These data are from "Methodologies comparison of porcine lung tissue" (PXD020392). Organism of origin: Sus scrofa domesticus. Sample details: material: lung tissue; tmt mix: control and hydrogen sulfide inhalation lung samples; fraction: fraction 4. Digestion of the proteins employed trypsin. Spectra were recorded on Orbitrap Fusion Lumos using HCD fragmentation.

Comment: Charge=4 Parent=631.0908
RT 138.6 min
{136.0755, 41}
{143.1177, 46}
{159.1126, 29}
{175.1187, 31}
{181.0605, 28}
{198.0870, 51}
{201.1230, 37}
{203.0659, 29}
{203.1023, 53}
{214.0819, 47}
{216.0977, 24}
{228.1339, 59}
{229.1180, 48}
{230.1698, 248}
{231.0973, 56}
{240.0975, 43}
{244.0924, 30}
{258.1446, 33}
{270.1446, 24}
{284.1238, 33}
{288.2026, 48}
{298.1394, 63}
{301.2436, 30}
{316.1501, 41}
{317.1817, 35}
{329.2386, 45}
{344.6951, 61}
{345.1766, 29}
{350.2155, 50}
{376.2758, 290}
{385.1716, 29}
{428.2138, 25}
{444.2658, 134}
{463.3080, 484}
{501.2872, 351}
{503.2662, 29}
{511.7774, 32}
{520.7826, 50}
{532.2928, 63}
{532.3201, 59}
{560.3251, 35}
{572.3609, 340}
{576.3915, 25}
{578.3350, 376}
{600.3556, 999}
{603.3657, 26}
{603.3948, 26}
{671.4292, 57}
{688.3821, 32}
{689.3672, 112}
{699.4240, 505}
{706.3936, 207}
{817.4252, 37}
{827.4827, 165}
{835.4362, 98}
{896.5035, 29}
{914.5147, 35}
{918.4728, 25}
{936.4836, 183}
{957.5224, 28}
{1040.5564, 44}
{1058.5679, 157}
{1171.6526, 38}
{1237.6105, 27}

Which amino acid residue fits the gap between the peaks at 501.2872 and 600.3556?
For a gap of 99.0684, the match is valine (V), with residue mass 99.0684.

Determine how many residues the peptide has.
The peptide has 20 residues.

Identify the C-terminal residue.
That is lysine (K).

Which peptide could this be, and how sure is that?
{"(tmt)-VDGVVQSSGILDSVTEQDSK(tmt)": "99%"}

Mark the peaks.
QS-H2O internal: 198.0870
VT internal: 201.1230
DS internal: 203.0659
TE-CO internal: 203.1023
QS internal: 216.0977
VQ internal: 228.1339
LD internal: 229.1180
whole tag: 230.1698
TE internal: 231.0973
QD internal: 244.0924
SGI internal: 258.1446
LDS-H2O internal: 298.1394
a1: 301.2436
LDS internal: 316.1501
b1: 329.2386
y4-H2O++: 344.6951
SSGI internal: 345.1766
y1: 376.2758
b2: 444.2658
y2: 463.3080
b3: 501.2872
y3-H2O: 560.3251
a4: 572.3609
y3: 578.3350
b4: 600.3556
a5: 671.4292
y4-H2O: 688.3821
y4-NH3: 689.3672
b5: 699.4240
y4: 706.3936
y5-H2O: 817.4252
b6: 827.4827
y5: 835.4362
b7-H2O: 896.5035
b7: 914.5147
y6-H2O: 918.4728
y6: 936.4836
b9-H2O: 1040.5564
b9: 1058.5679
b10: 1171.6526
y9: 1237.6105

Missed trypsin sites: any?
None were missed.

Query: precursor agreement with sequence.
Taking 631.0904 as the calculated m/z, the error equals +0.6 ppm.